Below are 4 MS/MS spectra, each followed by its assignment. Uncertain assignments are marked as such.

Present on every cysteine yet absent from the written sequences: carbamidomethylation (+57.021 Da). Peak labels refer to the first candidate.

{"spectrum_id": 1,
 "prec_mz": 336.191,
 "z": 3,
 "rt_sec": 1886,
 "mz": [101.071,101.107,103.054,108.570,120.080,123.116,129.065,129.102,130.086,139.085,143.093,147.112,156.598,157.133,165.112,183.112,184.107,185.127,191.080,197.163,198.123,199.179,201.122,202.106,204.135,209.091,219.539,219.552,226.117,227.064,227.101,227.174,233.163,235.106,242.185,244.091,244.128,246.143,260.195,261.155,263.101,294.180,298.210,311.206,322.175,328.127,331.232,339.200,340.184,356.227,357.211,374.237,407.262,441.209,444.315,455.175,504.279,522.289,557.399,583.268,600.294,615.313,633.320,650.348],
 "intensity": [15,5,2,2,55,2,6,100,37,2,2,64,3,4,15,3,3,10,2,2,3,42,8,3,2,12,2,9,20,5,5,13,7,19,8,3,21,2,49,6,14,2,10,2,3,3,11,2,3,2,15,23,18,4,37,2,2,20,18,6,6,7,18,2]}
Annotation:
147.112	y1+
260.195	y2+
407.262	y3+
204.135	y3++
522.289	y4+
650.348	y5+
244.128	b2+
357.211	b3+
600.294	b5+
129.102	y1-H2O+
130.086	y1-NH3+
242.185	y2-H2O+
504.279	y4-H2O+
633.320	y5-NH3+
226.117	b2-H2O+
227.101	b2-NH3+
339.200	b3-H2O+
340.184	b3-NH3+
583.268	b5-NH3+
101.107	a1+
235.106	int. N(deam)F-CO
244.091	int. QN(deam)
263.101	int. N(deam)F
101.071	Imm-Q
120.080	Imm-F
Proposed sequence: KDLQN(deam)FLK
Confidence: 0.98
Modifications: deamidation on N5; Chemical formula: C46H75N11O14

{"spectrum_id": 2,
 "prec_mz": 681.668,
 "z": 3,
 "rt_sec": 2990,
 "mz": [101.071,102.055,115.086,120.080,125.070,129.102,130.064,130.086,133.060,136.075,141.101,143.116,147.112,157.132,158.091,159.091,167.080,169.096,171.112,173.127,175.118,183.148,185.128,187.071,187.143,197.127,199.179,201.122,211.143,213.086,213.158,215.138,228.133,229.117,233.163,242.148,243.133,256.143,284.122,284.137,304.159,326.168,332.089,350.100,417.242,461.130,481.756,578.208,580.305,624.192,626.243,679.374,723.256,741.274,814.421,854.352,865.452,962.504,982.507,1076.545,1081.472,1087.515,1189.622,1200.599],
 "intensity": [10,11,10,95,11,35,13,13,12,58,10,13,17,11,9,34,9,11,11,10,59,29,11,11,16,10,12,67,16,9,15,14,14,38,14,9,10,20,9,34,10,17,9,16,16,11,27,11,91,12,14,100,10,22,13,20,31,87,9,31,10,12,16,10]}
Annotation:
175.118	y1+
304.159	y2+
417.242	y3+
580.305	y4+
679.374	y5+
865.452	y6+
962.504	y7+
481.756	y7++
1076.545	y8+
1189.622	y9+
229.117	b2+
578.208	b5+
741.274	b6+
854.352	b7+
1081.472	b9+
158.091	y1-NH3+
723.256	b6-H2O+
201.122	a2+
215.138	int. LE-CO
228.133	int. IN
243.133	int. LE
256.143	int. PW-CO
284.137	int. PW
332.089	int. N(deam)SM(ox)-H2O
350.100	int. N(deam)SM(ox)
102.055	Imm-E
136.075	Imm-Y
159.091	Imm-W
Proposed sequence: VEN(deam)SM(ox)YIINPWVYLER
Confidence: 0.95
Modifications: deamidation on N3 and oxidation on M5; Chemical formula: C94H139N21O28S

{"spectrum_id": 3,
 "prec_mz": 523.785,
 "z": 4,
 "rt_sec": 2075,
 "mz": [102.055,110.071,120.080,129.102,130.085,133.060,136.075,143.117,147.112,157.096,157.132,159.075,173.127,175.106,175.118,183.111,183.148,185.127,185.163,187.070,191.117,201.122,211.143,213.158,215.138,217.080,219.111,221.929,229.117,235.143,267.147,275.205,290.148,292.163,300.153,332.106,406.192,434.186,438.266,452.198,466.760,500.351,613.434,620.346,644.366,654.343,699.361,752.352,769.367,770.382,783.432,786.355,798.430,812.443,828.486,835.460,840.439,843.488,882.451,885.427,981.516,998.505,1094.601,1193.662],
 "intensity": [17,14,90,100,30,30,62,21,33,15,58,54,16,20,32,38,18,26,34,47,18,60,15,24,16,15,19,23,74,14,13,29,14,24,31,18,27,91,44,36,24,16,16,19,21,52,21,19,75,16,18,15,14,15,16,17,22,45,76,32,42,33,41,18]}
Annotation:
147.112	y1+
275.205	y2+
438.266	y3+
654.343	y5+
769.367	y6+
882.451	y7+
981.516	y8+
1094.601	y9+
1193.662	y10+
840.439	y14++
229.117	b2+
300.153	b3+
998.505	b9+
129.102	y1-H2O+
130.085	y1-NH3+
201.122	a2+
332.106	int. DTD
102.055	Imm-E
136.075	Imm-Y
Proposed sequence: IDALNEN(deam)KVLVLDTDYKK
Confidence: 0.50
Close rivals: IDALN(deam)ENKVLVLDTDYKK 0.45
The fragments leave the site open.

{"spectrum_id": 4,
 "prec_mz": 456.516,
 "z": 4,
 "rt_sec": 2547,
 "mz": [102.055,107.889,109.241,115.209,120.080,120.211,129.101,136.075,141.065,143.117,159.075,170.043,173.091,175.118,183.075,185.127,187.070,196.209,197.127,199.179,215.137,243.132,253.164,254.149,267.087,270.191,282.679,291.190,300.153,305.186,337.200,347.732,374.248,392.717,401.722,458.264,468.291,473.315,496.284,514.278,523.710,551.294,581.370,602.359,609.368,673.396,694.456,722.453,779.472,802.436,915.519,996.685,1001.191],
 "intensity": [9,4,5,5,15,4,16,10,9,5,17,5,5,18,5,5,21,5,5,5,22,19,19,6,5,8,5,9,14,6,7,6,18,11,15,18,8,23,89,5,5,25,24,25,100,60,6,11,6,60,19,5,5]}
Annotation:
473.315	y4+
602.359	y5+
673.396	y6+
337.200	y6++
802.436	y7+
401.722	y7++
609.368	b6+
305.186	b6++
722.453	b7+
129.101	y1-H2O+
392.717	y7-H2O++
102.055	Imm-E
Proposed sequence: VVGPKQIQVAEAQ(deam)NVLK with an M+1 precursor
Confidence: 0.50

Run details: Sample origin: Homo sapiens. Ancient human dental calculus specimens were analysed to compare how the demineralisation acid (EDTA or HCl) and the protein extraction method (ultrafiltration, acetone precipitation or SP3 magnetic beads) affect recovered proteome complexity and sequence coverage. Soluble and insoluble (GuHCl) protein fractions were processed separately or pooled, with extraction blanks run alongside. The proteins underwent trypsin digestion.